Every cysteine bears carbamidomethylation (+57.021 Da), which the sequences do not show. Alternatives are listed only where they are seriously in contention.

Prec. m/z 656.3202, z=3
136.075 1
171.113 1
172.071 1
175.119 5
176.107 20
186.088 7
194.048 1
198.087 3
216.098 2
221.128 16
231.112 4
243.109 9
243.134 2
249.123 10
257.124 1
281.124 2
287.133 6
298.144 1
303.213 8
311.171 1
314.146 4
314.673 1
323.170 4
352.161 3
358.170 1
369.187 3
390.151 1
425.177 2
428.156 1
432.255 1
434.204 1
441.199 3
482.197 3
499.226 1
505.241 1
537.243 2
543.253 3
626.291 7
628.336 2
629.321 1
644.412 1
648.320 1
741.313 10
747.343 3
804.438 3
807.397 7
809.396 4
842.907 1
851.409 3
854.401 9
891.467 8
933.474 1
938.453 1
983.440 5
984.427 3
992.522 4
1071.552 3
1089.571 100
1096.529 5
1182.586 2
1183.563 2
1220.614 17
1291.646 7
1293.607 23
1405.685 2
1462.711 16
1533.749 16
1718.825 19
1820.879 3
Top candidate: FTGQAGNAMPTSCVLEKR
Assignment confidence: 99%
Modified residues: only the fixed ones
Elemental formula: C82H135N25O27S2
Calculated mass: 1965.9401 Da
Explained intensity: 66%
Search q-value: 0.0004
Residues whose order the peaks leave open: F1-T2, G3-Q4, V14-L15
Annotation: 172.071 (int. GN) | 175.119 (y1) | 186.088 (int. GQ) | 221.128 (a2) | 231.112 (b2-H2O) | 243.109 (int. AGN) | 243.134 (int. LE) | 249.123 (b2) | 257.124 (int. GQA) | 287.133 (int. TGQ) | 303.213 (y2) | 314.146 (int. GQAG) | 358.170 (int. TGQA) | 432.255 (y3) | 434.204 (b4) | 505.241 (b5) | 644.412 (y5) | 747.343 (b8) | 804.438 (y6) | 851.409 (y16-NH3 2+) | 891.467 (y7) | 992.522 (y8) | 1071.552 (y9-H2O) | 1089.571 (y9) | 1220.614 (y10) | 1291.646 (y11) | 1405.685 (y12) | 1462.711 (y13) | 1533.749 (y14) | 1718.825 (y16)

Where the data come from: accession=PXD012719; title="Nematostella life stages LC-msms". Species sampled: Nematostella vectensis. enzyme=trypsin. The experiment used Q Exactive as its mass spectrometer. Multiply charged fragments may be listed at their singly charged m/z, since the data were charge-deconvoluted.